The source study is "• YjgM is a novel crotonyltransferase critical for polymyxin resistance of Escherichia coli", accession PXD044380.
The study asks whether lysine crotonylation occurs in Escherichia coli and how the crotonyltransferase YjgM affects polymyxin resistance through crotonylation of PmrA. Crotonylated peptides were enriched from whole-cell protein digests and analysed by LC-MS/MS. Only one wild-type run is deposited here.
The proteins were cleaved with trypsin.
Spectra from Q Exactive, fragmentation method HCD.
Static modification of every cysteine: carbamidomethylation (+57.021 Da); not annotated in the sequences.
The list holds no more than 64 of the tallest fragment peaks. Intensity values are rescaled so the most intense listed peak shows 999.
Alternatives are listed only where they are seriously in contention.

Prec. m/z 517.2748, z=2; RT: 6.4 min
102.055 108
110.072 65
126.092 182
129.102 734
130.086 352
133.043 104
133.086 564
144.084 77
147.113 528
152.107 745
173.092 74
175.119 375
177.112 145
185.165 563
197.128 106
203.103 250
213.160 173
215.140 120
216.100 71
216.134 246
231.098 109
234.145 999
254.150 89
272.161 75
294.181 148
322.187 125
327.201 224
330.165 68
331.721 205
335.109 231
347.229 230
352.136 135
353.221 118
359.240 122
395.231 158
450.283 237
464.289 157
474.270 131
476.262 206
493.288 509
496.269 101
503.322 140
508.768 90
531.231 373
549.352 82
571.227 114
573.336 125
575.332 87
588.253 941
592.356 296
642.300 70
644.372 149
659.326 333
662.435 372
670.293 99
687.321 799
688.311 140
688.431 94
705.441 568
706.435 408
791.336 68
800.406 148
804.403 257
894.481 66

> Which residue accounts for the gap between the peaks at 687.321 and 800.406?
The residue matching the gap of 113.085 is leucine or isoleucine (L/I), residue mass 113.084.

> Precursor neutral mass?
Multiplying (m/z − 1.00728) by 2 gives a neutral mass of 1032.535 Da.

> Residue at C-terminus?
K = lysine.

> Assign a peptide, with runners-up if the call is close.
K[Crotonyl]MMDLISK (prob. 90%)

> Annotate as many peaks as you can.
234.15 -> y2, 687.32 -> b5, 129.10 -> y1-18, 147.11 -> y1, 130.09 -> y1-17, 659.33 -> a5, 216.13 -> y2-18, 347.23 -> y3, 800.41 -> b6, 670.29 -> b5-17